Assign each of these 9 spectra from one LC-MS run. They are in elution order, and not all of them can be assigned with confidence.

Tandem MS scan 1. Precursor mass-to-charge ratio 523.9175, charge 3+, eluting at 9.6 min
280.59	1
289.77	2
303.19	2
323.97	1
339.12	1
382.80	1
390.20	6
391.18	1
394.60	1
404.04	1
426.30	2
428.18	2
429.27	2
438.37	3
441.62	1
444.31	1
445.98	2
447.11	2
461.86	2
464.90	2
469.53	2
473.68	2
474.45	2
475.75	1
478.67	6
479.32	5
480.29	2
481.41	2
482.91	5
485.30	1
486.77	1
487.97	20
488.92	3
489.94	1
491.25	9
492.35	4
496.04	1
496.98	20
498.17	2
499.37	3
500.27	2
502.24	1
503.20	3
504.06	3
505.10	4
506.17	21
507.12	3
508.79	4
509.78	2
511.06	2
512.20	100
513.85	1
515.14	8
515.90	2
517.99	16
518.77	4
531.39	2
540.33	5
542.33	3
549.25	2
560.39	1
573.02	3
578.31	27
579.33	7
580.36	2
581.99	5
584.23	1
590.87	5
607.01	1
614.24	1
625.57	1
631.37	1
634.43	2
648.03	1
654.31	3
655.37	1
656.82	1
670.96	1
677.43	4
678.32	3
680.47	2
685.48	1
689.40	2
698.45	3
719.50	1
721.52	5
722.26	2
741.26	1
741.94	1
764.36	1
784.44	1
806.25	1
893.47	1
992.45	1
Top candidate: EKSTSDASSVSTSQR [high]
Formula: C60H104N20O29; Bonds covered: 7 of 14; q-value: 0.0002; Order not shown by the fragments: E1-D6, A7-S9
Peak assignments:
303.19 y2
390.20 y3
391.18 y3 isotope
461.86 y9^2
487.97 b10-H2O^2
491.25 y4
492.35 y4 isotope
496.98 b10^2
515.14 b5-H2O
517.99 precursor-H2O^3
540.33 b11^2
578.31 y5
579.33 y5 isotope
590.87 b12^2
634.43 b13^2
677.43 y6
698.45 b14^2

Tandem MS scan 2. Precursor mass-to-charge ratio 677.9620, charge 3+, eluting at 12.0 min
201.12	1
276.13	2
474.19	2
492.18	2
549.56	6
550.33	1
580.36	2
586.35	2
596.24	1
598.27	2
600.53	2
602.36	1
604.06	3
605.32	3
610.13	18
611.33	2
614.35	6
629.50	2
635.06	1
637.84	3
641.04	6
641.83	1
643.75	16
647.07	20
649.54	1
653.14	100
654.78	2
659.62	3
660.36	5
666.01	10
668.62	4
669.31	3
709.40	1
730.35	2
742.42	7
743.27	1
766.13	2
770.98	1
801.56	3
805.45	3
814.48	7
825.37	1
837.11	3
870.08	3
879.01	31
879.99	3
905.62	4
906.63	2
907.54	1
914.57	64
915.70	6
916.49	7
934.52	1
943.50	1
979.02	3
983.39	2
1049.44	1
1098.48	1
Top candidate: LSTQHEESADEQKGSEAEG [high]
Formula: C80H126N24O38; Bonds covered: 6 of 18; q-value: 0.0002; Order not shown by the fragments: L1-E11, Q12-K13, G14-S15
Peak assignments:
610.13 b17^3
614.35 b11^2
647.07 b18-H2O^3
653.14 b18^3
742.42 b13^2
814.48 b15^2
879.01 b16^2
914.57 b17^2
979.02 b18^2

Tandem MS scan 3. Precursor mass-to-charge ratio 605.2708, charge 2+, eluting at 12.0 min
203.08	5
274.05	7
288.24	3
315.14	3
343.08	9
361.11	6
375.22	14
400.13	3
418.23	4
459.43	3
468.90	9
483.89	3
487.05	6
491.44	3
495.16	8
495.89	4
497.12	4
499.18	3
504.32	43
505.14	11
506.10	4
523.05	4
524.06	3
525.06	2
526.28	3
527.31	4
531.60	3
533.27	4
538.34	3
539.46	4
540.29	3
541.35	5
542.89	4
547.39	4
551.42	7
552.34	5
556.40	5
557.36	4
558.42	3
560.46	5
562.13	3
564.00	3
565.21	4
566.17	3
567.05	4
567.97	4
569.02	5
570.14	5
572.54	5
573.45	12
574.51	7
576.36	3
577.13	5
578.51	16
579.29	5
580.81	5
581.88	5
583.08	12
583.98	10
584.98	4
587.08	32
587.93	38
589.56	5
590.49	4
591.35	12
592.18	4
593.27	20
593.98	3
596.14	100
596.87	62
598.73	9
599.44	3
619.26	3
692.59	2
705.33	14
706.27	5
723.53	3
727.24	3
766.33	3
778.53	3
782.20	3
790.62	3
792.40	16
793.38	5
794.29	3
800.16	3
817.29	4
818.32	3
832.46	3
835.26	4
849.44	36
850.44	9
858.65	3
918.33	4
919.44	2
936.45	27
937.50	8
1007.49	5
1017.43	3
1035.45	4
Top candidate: SDASGSNSESLR [high]
Formula: C45H76N16O23; Bonds covered: 10 of 11; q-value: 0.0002; Order not shown by the fragments: S1-D2
Peak assignments:
203.08 b2
274.05 b3
288.24 y2
343.08 b4-H2O
361.11 b4
375.22 y3
400.13 b5-H2O
418.23 b5
468.90 y9^2
504.32 y4
591.35 y5
592.18 y5 isotope
596.14 precursor-H2O^2
619.26 b7
705.33 y6
792.40 y7
793.38 y7 isotope
817.29 b9-H2O
835.26 b9
849.44 y8
850.44 y8 isotope
936.45 y9
937.50 y9 isotope
1007.49 y10
1017.43 b11-H2O
1035.45 b11

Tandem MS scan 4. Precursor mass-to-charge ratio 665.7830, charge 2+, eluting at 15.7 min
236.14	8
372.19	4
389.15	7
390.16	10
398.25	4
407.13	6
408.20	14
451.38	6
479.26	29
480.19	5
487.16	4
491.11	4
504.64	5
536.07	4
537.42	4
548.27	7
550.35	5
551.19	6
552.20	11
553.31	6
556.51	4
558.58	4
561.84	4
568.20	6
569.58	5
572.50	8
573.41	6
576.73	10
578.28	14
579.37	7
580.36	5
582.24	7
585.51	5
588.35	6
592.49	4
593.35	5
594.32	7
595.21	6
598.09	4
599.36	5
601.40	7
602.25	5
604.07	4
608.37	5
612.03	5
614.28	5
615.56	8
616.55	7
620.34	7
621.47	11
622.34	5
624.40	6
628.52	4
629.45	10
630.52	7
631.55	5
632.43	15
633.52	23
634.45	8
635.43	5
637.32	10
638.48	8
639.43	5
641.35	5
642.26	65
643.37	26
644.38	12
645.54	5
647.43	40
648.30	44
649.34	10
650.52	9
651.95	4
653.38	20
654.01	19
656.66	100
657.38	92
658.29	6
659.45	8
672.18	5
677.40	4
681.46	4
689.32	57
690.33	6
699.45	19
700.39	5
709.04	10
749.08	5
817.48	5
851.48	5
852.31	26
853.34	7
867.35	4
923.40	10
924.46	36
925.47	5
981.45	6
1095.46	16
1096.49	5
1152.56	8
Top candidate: GGGHVAYGPQGNGC[+57.0215] [high]
Formula: C54H79N19O19S; Bonds covered: 9 of 13; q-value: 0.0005; Order not shown by the fragments: G2-V5, P9-Q10
Peak assignments:
236.14 y2
389.15 y4-H2O
390.16 b5-H2O or y4-NH3
407.13 y4
408.20 b5
479.26 b6
480.19 b6 isotope
624.40 b7-H2O
632.43 y6
637.32 y13^2
642.26 b7
643.37 b7 isotope
656.66 precursor-H2O^2
689.32 y7
690.33 y7 isotope
699.45 b8
700.39 b8 isotope
852.31 y8
853.34 y8 isotope
923.40 y9
924.46 b10
925.47 b10 isotope
981.45 b11
1095.46 b12
1096.49 b12 isotope
1152.56 b13

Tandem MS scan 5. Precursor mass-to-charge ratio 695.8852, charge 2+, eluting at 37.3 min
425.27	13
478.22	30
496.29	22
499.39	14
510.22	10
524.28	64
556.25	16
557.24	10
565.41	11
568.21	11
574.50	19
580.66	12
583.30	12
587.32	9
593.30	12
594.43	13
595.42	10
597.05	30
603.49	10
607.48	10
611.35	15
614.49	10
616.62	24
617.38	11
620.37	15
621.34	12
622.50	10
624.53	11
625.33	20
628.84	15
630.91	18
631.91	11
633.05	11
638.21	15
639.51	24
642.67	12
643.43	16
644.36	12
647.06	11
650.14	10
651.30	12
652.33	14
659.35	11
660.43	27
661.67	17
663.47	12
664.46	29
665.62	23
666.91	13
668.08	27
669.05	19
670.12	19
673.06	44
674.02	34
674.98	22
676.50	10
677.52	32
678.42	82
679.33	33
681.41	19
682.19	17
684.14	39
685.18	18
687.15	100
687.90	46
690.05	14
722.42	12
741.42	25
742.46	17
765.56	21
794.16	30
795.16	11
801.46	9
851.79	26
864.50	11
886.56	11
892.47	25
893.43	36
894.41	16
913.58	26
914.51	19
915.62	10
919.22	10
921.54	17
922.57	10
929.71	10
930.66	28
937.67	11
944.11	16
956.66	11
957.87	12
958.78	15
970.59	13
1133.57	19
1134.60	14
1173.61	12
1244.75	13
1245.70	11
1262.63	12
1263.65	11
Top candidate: KELQGLEDFIAK [high]
Formula: C63H103N15O20; Bonds covered: 8 of 11; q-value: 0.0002; Order not shown by the fragments: L3-Q4, F9-I10, A11-K12
Peak assignments:
478.22 y4
499.39 b4
556.25 b5
593.30 y5
651.30 b6-H2O
652.33 b6-NH3
687.15 precursor-H2O^2
722.42 y6
892.47 y8
913.58 b8
914.51 b8 isotope
1133.57 y10
1134.60 y10 isotope
1173.61 b10
1262.63 y11
1263.65 y11 isotope

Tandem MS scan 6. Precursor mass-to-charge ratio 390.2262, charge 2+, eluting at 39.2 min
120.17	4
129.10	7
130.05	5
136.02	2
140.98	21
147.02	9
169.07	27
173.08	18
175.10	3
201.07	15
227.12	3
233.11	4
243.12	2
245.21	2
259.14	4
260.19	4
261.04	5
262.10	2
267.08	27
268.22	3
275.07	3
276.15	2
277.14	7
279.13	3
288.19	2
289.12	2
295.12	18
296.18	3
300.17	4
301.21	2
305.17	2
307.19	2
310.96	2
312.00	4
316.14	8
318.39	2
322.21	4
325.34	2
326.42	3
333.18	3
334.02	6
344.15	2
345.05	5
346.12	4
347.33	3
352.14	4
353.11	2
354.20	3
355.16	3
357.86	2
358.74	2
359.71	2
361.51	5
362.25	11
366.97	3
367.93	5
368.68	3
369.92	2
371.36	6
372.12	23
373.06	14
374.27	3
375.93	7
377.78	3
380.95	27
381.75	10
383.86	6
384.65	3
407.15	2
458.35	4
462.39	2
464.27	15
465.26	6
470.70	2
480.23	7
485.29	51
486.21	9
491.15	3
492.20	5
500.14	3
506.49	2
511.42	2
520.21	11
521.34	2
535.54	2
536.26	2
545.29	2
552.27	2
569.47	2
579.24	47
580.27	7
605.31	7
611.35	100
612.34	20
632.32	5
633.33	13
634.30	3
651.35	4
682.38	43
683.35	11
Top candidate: PAFGFLK [high]
Formula: C40H58N8O8; Bonds covered: 5 of 6; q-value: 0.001; Order not shown by the fragments: G4-F5
Peak assignments:
129.10 y1-H2O
140.98 a2
147.02 y1
169.07 b2
243.12 y2-NH3
260.19 y2
288.19 a3
316.14 b3
355.16 b4-H2O
464.27 y4
465.26 y4 isotope
520.21 b5
521.34 b5 isotope
611.35 y5
612.34 y5 isotope
633.33 b6
634.30 b6 isotope
682.38 y6
683.35 y6 isotope

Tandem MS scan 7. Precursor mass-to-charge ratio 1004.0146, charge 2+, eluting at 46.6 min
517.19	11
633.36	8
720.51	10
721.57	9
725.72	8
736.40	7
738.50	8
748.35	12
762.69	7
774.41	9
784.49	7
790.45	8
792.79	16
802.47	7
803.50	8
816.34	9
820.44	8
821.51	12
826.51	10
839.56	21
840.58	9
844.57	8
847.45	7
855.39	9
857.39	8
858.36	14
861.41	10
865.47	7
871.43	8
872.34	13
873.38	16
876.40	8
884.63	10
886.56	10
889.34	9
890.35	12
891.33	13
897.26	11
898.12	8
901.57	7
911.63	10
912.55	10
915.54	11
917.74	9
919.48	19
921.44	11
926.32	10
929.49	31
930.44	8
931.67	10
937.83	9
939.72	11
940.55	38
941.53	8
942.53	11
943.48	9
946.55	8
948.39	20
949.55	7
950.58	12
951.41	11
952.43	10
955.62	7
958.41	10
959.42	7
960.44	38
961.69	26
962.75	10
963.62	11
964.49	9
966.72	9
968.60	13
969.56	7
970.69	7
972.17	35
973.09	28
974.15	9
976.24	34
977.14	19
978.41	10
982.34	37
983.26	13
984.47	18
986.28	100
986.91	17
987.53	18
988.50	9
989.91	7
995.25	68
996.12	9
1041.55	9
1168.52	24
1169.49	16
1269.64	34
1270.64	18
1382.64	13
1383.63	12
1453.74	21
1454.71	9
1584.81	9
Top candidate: PLETLALTYGSLDEEDLK [high]
Formula: C89H143N19O33; Bonds covered: 9 of 17; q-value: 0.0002; Order not shown by the fragments: L2-L5, Y9-G10, E14-K18
Peak assignments:
633.36 y5
720.51 b7-H2O
738.50 b7
748.35 y6
821.51 b8-H2O
839.56 b8
840.58 b8 isotope
844.57 y7-NH3
861.41 y7
946.55 y17-H2O^2
948.39 y8
949.55 y8 isotope
955.62 y17^2
995.25 precursor-H2O^2
1041.55 b10-H2O
1168.52 y10
1169.49 y10 isotope
1269.64 y11
1270.64 y11 isotope
1382.64 y12
1383.63 y12 isotope
1453.74 y13
1454.71 y13 isotope

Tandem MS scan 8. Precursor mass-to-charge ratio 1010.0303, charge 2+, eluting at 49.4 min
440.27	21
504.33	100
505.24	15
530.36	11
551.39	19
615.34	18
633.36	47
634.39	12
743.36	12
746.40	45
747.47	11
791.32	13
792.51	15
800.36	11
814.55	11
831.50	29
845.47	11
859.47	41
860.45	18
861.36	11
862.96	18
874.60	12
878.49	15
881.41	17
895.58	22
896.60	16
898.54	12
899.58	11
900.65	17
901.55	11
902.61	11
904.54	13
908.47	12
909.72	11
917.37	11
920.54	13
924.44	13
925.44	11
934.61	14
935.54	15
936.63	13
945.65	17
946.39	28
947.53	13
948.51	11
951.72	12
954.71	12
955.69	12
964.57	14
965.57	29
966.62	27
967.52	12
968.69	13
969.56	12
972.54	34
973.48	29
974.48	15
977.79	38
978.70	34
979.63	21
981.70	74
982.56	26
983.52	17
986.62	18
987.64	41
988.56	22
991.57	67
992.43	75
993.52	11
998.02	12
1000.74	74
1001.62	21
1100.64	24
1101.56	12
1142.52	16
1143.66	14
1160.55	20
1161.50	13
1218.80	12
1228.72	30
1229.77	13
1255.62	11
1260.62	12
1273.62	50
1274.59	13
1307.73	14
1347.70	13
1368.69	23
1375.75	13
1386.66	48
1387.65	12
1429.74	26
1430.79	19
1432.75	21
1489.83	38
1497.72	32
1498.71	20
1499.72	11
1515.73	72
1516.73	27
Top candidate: LEDTAGGFQQLLLEPM[+15.9949]LK [high]
Formula: C90H147N21O29S; Bonds covered: 11 of 17; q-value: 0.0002; Order not shown by the fragments: L1-D3, T4-A5, P15-K18
Peak assignments:
504.33 y4
505.24 y4 isotope
530.36 b5
615.34 y5-H2O or y10^2
633.36 y5
634.39 y5 isotope
746.40 y6
747.47 y6 isotope
791.32 b8
831.50 y15^2
859.47 y7
860.45 y7 isotope
972.54 y8
1000.74 precursor-H2O^2
1100.64 y9
1101.56 y9 isotope
1142.52 b11-H2O
1143.66 b11-H2O isotope
1160.55 b11
1161.50 b11 isotope
1228.72 y10
1229.77 y10 isotope
1255.62 b12-H2O
1273.62 b12
1274.59 b12 isotope
1368.69 b13-H2O
1375.75 y11
1386.66 b13
1387.65 b13 isotope
1432.75 y12
1489.83 y13
1497.72 b14-H2O
1515.73 b14
1516.73 b14 isotope

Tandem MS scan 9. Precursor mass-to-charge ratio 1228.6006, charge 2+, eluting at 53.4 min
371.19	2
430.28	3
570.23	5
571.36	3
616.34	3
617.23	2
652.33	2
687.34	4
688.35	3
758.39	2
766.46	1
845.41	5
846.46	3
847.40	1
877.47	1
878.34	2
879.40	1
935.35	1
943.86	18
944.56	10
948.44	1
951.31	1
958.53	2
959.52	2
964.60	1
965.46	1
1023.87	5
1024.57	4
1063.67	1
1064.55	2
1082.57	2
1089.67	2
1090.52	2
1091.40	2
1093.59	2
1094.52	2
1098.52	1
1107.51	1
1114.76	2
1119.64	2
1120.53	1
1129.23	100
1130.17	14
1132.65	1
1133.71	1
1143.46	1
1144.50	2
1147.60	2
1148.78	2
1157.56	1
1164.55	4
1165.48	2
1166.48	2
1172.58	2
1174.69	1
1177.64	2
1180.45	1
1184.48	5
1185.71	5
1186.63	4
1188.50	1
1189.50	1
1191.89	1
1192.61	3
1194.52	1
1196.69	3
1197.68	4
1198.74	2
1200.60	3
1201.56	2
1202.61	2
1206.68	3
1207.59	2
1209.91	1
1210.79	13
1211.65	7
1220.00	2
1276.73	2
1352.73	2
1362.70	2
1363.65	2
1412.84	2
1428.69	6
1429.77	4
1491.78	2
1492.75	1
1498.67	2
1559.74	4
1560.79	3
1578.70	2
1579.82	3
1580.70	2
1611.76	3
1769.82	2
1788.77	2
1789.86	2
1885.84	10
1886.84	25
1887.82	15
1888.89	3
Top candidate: AQPLC[+57.0215]PPLSESWMLSAAWGPTR as its M+1 isotope [medium]; or AQ[+0.9840]PLC[+57.0215]PPLSESWMLSAAWGPTR [very low]
The extra dalton could be deamidation or an isotope peak.
Peak assignments for the leading candidate:
430.28 y4
570.23 b5
616.34 y5
687.34 y6
688.35 y6 isotope
758.39 y7
845.41 y8
943.86 y17^2
958.53 y9
1192.61 y21^2
1491.78 y13
1492.75 y13 isotope
1578.70 y14
1885.84 y17

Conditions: Experimental condition: run type: standard; material: synthetic tryptic peptide pool. Which instrument and fragmentation? Orbitrap Fusion ETD and CID. The fragment scans are low resolution (about ±0.5 m/z). Material: synthetic peptides.